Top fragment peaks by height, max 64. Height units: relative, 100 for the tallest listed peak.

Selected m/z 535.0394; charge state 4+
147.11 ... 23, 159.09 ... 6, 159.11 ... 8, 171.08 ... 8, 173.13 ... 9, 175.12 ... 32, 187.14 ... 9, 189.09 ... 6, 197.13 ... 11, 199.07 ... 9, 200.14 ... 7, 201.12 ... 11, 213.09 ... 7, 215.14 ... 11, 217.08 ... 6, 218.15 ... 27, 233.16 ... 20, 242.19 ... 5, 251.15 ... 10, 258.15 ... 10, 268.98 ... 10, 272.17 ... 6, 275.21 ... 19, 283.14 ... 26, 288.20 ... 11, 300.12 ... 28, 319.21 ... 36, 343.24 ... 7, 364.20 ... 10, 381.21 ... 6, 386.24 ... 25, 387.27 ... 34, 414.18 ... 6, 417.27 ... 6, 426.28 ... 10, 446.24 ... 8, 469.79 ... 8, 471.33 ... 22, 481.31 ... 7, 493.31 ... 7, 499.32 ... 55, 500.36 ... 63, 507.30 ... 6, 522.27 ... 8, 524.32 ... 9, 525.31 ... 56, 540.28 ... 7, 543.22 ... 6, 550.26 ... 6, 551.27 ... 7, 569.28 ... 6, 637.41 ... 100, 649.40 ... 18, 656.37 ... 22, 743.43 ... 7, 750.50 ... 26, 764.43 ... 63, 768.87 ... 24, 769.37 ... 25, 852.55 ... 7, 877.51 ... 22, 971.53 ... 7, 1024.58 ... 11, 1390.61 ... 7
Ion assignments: {"147.11": "y1 +K", "275.21": "y2 +K", "493.31": "y4 +AF", "649.40": "y6 +GV", "764.43": "y7 +N(+0.98)", "877.51": "y8 +I", "1024.58": "y9 +F", "242.19": "b2 +KI", "524.32": "b6", "507.30": "b6-NH3"}
Best hit: KIPGGAMEESLFIN(+0.98)GVAFKK (0.90)
Calculated mass: 2136.1289 Da | Intensity explained: 17% | Backbone bonds with an ion: 9 of 19 | Protein: T-complex protein 1 subunit eta (CCT7, P42943) | Species: Saccharomyces cerevisiae | Precursor neutral mass: 2136.128 Da | Stretches of unproven order: K1-I2, P3-A6, M7-L11, G15-V16, A17-F18

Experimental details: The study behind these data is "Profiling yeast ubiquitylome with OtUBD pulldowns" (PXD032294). Material from Saccharomyces cerevisiae was analysed. Proteins were cut into peptides with trypsin. The measurements were made on Q Exactive.